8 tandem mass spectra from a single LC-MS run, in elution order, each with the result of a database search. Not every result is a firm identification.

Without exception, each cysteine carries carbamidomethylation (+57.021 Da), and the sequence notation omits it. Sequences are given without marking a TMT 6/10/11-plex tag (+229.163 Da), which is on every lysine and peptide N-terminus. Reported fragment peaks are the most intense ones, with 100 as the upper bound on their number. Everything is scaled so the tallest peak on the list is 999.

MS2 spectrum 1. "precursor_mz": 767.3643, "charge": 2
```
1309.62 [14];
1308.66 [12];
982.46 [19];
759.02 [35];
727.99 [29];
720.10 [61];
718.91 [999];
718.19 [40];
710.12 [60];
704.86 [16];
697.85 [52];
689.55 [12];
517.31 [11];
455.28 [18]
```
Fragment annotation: 517.31 -> y4, 455.28 -> b2-98
Putative peptide: RS[Phospho]PTHEMNPR (prob. 55%)

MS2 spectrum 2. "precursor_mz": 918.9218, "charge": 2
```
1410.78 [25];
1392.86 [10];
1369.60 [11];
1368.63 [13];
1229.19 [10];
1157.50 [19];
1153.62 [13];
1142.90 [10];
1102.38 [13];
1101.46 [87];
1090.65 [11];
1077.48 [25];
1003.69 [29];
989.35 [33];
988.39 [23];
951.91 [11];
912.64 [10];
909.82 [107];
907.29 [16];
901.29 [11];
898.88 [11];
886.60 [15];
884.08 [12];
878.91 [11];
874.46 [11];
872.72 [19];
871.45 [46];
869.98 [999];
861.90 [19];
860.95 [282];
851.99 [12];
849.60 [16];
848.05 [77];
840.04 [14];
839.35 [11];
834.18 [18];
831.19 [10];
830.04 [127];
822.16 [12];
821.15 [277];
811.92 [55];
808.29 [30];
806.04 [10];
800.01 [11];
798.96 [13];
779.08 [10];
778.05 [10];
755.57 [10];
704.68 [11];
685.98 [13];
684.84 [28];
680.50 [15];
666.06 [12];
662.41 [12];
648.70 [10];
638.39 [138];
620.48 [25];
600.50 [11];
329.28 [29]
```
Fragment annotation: 329.28 -> y3 +PGR, 1101.46 -> y10, 1003.69 -> y10-98, 638.39 -> b4-98, 988.39 -> b7-98, 1410.78 -> b11-98, 869.98 -> precursor-98^2, 909.82 -> precursor-18^2, 1102.38 -> y10+i
Putative peptide: THTS[Phospho]PPRAPSS[Phospho]PGR (prob. 45%); or THTS[Phospho]PPRAPS[Phospho]SPGR (prob. 20%); or THT[Phospho]SPPRAPSS[Phospho]PGR (prob. 15%); or THT[Phospho]SPPRAPS[Phospho]SPGR (prob. 5%)

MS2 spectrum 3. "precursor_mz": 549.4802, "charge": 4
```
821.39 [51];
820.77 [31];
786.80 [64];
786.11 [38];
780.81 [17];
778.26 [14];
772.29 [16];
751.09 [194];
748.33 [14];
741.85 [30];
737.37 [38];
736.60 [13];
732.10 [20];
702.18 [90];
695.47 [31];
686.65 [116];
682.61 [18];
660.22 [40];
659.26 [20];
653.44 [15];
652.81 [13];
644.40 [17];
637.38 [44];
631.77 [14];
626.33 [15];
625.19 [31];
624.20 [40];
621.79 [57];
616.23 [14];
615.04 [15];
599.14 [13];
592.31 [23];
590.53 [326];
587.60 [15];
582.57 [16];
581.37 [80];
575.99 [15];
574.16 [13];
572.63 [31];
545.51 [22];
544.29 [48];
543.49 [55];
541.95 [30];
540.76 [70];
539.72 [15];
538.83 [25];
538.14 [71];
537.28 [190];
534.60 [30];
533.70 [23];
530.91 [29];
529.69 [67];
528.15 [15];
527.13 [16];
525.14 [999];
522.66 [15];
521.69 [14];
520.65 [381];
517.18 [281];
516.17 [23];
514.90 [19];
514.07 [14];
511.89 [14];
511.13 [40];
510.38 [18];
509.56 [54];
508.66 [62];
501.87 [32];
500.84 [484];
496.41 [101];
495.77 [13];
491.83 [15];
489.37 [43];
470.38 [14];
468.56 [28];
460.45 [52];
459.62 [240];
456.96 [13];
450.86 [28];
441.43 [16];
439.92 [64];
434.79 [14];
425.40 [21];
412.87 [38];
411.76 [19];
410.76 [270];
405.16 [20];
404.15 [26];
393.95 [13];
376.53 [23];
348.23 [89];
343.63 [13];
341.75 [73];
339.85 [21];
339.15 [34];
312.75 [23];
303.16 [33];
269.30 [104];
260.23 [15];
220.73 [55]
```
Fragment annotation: 303.16 -> y2 +QR, 537.28 -> y4 +PH, 269.30 -> y4^2, 695.47 -> y6 +AS, 348.23 -> y6^2, 590.53 -> y10^2, 686.65 -> b9^2, 751.09 -> b10^2 +E, 581.37 -> y10-18^2, 459.62 -> b6-98^2, 637.38 -> b9-98^2, 702.18 -> b10-98^2, 737.37 -> b11-98^2, 517.18 -> a3, 525.14 -> precursor-98^4, 538.14 -> y4+i
Putative peptide: VSEHS[Phospho]S[Phospho]PEEEASPHQR (prob. 90%); or VS[Phospho]EHSS[Phospho]PEEEASPHQR (prob. 5%)

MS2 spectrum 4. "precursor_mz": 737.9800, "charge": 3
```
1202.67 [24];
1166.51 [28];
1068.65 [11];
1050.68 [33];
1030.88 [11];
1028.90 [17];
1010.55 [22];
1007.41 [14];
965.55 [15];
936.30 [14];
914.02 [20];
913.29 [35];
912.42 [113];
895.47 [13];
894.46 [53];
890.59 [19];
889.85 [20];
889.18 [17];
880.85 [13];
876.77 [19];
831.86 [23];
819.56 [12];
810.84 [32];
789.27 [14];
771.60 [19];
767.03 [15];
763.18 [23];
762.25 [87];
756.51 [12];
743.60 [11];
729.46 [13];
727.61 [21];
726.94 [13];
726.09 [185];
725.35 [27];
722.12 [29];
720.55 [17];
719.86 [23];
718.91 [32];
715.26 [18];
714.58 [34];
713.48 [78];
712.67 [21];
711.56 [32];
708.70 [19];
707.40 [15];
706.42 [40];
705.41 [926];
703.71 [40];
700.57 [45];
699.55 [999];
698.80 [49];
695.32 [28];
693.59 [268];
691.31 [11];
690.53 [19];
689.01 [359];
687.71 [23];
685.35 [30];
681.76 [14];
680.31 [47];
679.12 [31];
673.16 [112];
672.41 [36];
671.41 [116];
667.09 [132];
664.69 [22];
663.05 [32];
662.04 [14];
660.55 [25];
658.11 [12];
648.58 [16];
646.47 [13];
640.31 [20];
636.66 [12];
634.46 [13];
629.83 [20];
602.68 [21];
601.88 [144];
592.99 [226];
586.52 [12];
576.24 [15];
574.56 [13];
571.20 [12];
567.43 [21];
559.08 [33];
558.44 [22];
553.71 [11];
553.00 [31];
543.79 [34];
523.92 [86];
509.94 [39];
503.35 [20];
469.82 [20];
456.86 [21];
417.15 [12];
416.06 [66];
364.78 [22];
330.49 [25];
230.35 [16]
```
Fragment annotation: 416.06 -> y4, 671.41 -> y7 +PGT, 912.42 -> y10 +PGS, 456.86 -> y10^2, 1166.51 -> y12 +SS[Phospho], 693.59 -> y14^2 +GY, 503.35 -> b3 +SGE, 523.92 -> b7^2, 699.55 -> b10^2 +SS[Phospho]P, 364.78 -> b5-98^2, 601.88 -> b9-98^2, 679.12 -> b11-98^2, 762.25 -> b12-18^2, 705.41 -> precursor-98^3, 417.15 -> y4+i, 672.41 -> y7+i, 913.29 -> y10+i
Putative peptide: SGERS[Phospho]GYSS[Phospho]PGSPGTPGSR (prob. 40%); or SGERSGY[Phospho]SS[Phospho]PGSPGTPGSR (prob. 35%); or SGERS[Phospho]GYS[Phospho]SPGSPGTPGSR (prob. 5%); or S[Phospho]GERSGYSS[Phospho]PGSPGTPGSR (prob. 5%)

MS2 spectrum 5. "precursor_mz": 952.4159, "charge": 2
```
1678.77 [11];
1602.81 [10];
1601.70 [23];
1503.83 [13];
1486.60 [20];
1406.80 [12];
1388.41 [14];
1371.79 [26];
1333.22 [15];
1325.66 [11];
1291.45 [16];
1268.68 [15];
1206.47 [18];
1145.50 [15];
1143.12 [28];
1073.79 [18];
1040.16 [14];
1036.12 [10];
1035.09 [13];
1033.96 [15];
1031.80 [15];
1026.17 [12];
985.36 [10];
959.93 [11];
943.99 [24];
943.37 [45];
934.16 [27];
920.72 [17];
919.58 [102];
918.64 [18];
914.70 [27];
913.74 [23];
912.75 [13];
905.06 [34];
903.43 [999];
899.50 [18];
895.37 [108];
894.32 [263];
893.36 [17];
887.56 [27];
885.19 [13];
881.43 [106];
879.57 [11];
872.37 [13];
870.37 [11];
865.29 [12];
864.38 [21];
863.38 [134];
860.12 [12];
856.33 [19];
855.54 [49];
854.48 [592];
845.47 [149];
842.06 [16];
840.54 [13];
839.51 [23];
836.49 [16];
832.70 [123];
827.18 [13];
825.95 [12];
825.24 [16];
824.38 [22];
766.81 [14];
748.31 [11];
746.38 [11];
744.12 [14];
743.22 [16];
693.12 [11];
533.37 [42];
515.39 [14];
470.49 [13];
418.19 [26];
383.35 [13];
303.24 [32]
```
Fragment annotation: 303.24 -> y3 +AGR, 418.19 -> y4 +D, 533.37 -> y5 +D, 1371.79 -> b7, 1601.70 -> b9 +DD, 824.38 -> b3-17, 914.70 -> a4, 903.43 -> precursor-98^2, 943.37 -> precursor-18^2, 1602.81 -> b9+i
Putative peptide: KSS[Phospho]TS[Phospho]FDDDAGR (prob. 30%); or KSST[Phospho]S[Phospho]FDDDAGR (prob. 30%); or KS[Phospho]STS[Phospho]FDDDAGR (prob. 20%); or KSS[Phospho]T[Phospho]SFDDDAGR (prob. 5%)

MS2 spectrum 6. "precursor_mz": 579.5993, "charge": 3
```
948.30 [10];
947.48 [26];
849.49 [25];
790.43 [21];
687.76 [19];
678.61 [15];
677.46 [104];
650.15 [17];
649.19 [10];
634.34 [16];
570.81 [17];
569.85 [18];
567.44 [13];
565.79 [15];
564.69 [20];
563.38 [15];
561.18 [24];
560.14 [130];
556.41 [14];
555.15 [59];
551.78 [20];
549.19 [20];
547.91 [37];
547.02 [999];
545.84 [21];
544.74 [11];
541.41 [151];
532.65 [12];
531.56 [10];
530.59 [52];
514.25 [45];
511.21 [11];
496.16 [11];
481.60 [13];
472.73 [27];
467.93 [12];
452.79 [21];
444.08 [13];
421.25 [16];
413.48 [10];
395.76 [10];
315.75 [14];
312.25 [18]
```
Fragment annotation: 514.25 -> y4, 677.46 -> y5 +Y, 790.43 -> y6 +I, 452.79 -> y7^2 +N, 545.84 -> y9^2 +VS, 560.14 -> b2 +YS[Phospho], 947.48 -> b6, 549.19 -> b3-98, 849.49 -> b6-98, 547.02 -> precursor-98^3, 561.18 -> b2+i, 678.61 -> y5+i, 948.30 -> b6+i
Putative peptide: YS[Phospho]SVSNIYSDHR (prob. 45%); or YSS[Phospho]VSNIYSDHR (prob. 35%); or YSSVS[Phospho]NIYSDHR (prob. 15%)

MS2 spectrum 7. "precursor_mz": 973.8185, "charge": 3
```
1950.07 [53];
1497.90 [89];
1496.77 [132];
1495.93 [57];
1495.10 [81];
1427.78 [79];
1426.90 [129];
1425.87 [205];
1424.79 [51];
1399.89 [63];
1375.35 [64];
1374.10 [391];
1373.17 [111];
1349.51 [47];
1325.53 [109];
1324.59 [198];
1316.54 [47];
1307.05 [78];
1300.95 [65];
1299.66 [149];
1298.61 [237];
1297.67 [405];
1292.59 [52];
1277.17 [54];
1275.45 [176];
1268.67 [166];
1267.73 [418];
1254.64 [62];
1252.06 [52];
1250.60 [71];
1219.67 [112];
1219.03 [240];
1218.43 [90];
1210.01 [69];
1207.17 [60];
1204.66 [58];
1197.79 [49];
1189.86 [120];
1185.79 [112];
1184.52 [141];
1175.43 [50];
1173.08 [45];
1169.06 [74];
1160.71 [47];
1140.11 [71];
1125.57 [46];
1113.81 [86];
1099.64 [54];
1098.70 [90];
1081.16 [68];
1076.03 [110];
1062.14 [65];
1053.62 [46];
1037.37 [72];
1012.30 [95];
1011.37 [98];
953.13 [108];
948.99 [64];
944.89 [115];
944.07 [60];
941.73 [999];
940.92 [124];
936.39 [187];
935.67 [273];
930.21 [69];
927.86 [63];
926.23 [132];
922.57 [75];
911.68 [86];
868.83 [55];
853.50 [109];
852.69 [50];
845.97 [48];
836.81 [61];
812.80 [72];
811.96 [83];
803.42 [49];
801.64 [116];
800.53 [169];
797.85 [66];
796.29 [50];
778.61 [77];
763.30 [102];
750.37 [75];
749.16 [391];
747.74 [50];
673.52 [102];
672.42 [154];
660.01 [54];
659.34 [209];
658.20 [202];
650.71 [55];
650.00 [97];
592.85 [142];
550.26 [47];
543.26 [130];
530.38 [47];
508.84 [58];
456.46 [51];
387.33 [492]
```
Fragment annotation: 387.33 -> y3 +LVR, 543.26 -> y5 +GV, 672.42 -> y6 +E, 800.53 -> y7 +Q, 1098.70 -> y10 +QGL, 530.38 -> b3 +AQT, 658.20 -> b4 +Q, 1184.52 -> b9, 592.85 -> b9^2, 1297.67 -> b10 +I, 1425.87 -> b11 +Q, 1496.77 -> b12 +A, 749.16 -> b12^2, 911.68 -> b15^2 +GST[Phospho], 1950.07 -> b16 +Q, 1373.17 -> b24^2, 853.50 -> b6-17, 1076.03 -> b19-98^2, 1140.11 -> b20-98^2, 1218.43 -> b22-98^2, 1324.59 -> b24-98^2, 811.96 -> y15^2 or b14-18^2, 1099.64 -> y10+i, 1298.61 -> b10+i, 1426.90 -> b11+i, 1497.90 -> b12+i
Putative peptide: AQTQPDDQAIQAGST[Phospho]QGLQEGVLVR (prob. 60%); or AQTQPDDQAIQAGS[Phospho]TQGLQEGVLVR (prob. 35%)

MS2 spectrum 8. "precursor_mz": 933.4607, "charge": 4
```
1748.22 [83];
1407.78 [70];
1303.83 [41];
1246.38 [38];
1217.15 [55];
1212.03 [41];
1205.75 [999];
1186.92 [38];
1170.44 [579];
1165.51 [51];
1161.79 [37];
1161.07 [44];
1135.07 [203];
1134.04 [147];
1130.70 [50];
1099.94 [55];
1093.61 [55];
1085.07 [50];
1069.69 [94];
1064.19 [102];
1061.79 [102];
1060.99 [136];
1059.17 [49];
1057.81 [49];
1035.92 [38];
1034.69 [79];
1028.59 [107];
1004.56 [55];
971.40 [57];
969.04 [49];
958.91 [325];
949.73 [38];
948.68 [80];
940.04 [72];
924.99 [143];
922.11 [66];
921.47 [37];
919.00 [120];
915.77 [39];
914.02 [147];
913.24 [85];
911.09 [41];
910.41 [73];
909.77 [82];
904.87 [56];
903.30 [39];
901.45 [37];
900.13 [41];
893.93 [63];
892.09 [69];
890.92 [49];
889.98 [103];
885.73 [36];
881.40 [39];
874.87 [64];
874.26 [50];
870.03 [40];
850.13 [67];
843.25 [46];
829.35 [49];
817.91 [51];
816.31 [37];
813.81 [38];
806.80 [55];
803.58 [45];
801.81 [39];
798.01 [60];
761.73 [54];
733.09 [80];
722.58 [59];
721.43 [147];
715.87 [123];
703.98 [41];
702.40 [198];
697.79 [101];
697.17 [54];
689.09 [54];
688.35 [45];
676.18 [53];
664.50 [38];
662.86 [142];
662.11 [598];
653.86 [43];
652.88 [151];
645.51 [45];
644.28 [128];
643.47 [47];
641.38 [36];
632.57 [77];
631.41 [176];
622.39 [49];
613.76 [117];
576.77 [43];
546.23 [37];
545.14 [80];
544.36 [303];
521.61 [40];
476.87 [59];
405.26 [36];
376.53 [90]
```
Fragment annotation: 376.53 -> y1 +K, 544.36 -> y3 +PA, 631.41 -> y4 +S, 702.40 -> y5 +A, 803.58 -> y6 +T, 613.76 -> y10^2, 662.11 -> y11^2 +P, 697.79 -> y12^2 +A, 733.09 -> y13^2 +A, 622.39 -> b4, 721.43 -> b5 +V, 1060.99 -> b19^2, 1134.04 -> b20^2 +F, 919.00 -> b17-98^2, 958.91 -> b17-18^2, 1085.07 -> b20-98^2, 632.57 -> y4+i, 722.58 -> b5+i
Putative peptide: GAS[Phospho]PVPESSLTADLLSVDAFAAPS[Phospho]PASTASPAK (prob. 40%); or GASPVPES[Phospho]SLTADLLSVDAFAAPS[Phospho]PASTASPAK (prob. 15%); or GASPVPESS[Phospho]LTADLLSVDAFAAPS[Phospho]PASTASPAK (prob. 10%); or GAS[Phospho]PVPESSLTADLLSVDAFAAPSPAS[Phospho]TASPAK (prob. 10%)

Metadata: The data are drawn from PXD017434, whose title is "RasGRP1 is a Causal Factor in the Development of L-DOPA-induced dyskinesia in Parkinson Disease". Source species: Mus musculus. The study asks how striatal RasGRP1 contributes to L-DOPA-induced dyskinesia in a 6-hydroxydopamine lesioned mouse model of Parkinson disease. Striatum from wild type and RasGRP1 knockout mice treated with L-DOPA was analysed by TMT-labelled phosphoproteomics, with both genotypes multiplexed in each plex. Sample conditions: material: striatum; treatment: L-DOPA; extract: phosphopeptide enrichment (Fe-NTA). Enzyme: trypsin. Instrument: Orbitrap Fusion (fragmentation by CID). Expect fragment mass errors of up to 0.5 m/z.